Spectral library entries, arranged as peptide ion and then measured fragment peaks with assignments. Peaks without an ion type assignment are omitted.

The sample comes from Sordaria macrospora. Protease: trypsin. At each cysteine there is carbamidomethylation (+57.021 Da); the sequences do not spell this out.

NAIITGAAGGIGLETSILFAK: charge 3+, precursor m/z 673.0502
1078.612,1.00 y(10);
299.171,0.63 b(3);
908.509,0.54 y(8);
779.462,0.47 y(7);
186.087,0.34 b(2);
365.218,0.29 y(3);
158.093,0.27 a(2);
478.305,0.27 y(4);
826.443,0.23 b(10);
678.417,0.21 y(6);
641.367,0.19 b(7);
1021.587,0.17 y(9);
218.150,0.15 y(2);
143.118,0.15 int(GI-CO);
1305.725,0.13 y(13);
890.494,0.11 y(8)-H2O;
271.177,0.11 a(3);
171.113,0.11 int(GI);
591.387,0.09 y(5);
147.113,0.09 y(1);
1060.596,0.09 y(10)-H2O;
412.255,0.09 b(4);
1376.776,0.08 y(14);
199.181,0.08 int(II-CO);
230.114,0.07 int(TGA);
215.139,0.07 int(IT);
695.362,0.07 b(8)-NH3;
712.394,0.06 b(8);
623.356,0.05 b(7)-H2O;
227.176,0.05 int(II);
570.324,0.05 b(6);
809.412,0.04 b(10)-NH3;
996.540,0.04 b(12);
282.145,0.04 b(3)-NH3;
243.133,0.04 int(LE);
680.379,0.04 y(14)-NH3^2;
1248.709,0.04 y(12);
769.417,0.04 b(9);
808.435,0.04 b(10)-H2O;
596.347,0.03 y(11)^2;
201.123,0.03 y(2)-NH3;
228.134,0.03 int(GGI);
1191.678,0.03 y(11)
Confidence: 0.99

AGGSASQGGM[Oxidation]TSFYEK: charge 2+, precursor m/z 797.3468
1035.450,1.00 y(9);
971.447,0.56 y(9)-CH4SO;
1250.531,0.48 y(11);
1186.530,0.40 y(11)-CH4SO;
978.425,0.27 y(8);
326.145,0.25 b(5)-H2O;
255.109,0.25 b(4)-H2O;
439.219,0.24 y(3);
1146.483,0.23 y(10)-NH3;
586.286,0.21 y(4);
273.120,0.21 b(4);
673.317,0.19 y(5);
1163.498,0.18 y(10);
774.366,0.18 y(6);
147.113,0.16 y(1);
276.155,0.14 y(2);
129.103,0.12 y(1)-H2O;
258.145,0.11 y(2)-H2O;
344.156,0.11 b(5);
186.087,0.09 b(3);
216.097,0.09 int(SQ);
413.178,0.09 b(6)-H2O;
129.066,0.08 b(2);
130.086,0.07 y(1)-NH3;
316.160,0.07 a(5);
1232.526,0.05 y(11)-H2O;
1099.498,0.05 y(10)-CH4SO;
431.187,0.05 b(6);
921.396,0.05 y(7);
198.087,0.05 int(SQ-H2O);
541.239,0.04 b(7)-H2O;
136.076,0.04 imm(Y);
245.123,0.04 a(4);
559.242,0.04 b(7);
756.347,0.04 y(6)-H2O;
202.082,0.03 int(GGS)
Confidence: 0.99

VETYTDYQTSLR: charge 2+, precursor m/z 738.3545
983.477,1.00 y(8);
1247.592,0.66 y(10);
229.118,0.54 b(2);
767.403,0.54 y(6);
882.431,0.50 y(7);
201.123,0.50 a(2);
1146.540,0.45 y(9);
237.123,0.32 int(TY-CO);
604.337,0.20 y(5);
312.155,0.17 b(3)-H2O;
476.282,0.16 y(4);
330.167,0.15 b(3);
136.075,0.14 imm(Y);
966.443,0.12 y(8)-NH3;
265.118,0.11 int(TY);
175.118,0.11 y(1);
375.235,0.09 y(3);
213.086,0.06 int(ET-H2O);
1358.615,0.05 y(11)-H2O;
615.292,0.05 y(10)-H2O^2;
102.055,0.04 imm(E);
348.154,0.03 int(TYT-H2O);
288.203,0.02 y(2);
231.097,0.02 int(ET);
475.221,0.02 b(4)-H2O;
366.168,0.02 int(TYT);
358.206,0.02 y(3)-NH3
Confidence: 0.99